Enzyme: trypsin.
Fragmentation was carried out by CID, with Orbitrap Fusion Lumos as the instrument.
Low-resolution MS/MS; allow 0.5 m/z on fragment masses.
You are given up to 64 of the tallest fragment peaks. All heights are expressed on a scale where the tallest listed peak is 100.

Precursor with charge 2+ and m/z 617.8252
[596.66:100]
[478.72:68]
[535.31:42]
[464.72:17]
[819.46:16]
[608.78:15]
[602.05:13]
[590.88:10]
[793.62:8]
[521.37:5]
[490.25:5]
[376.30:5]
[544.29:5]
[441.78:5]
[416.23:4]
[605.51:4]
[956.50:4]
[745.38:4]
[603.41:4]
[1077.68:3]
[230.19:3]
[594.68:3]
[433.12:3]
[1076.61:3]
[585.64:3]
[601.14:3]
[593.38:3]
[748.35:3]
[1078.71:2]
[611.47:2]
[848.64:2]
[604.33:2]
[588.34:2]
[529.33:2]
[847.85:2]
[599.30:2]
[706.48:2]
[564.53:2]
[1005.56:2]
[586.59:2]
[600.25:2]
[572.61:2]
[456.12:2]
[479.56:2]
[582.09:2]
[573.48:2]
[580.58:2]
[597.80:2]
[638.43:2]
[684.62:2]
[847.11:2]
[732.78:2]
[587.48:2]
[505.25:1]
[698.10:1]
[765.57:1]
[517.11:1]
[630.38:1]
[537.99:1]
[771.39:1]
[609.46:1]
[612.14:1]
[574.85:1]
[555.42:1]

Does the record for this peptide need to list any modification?
Modified: yes (a TMT 6/10/11-plex tag on the N-terminus and carbamidomethylation on C5).

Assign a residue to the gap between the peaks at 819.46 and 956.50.
The observed gap, 137.04, agrees with the residue mass of histidine (H), 137.06.

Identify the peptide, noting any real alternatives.
(+229.16)-AVSTC(+57.02)AHLF
Confidence: fairly confident, 90%
Other contenders: none found

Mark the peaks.
b7^2	478.72
b8^2	535.31
b6	819.46
precursor-H2O^2	608.78
y3	416.23
b7	956.50
b4	588.34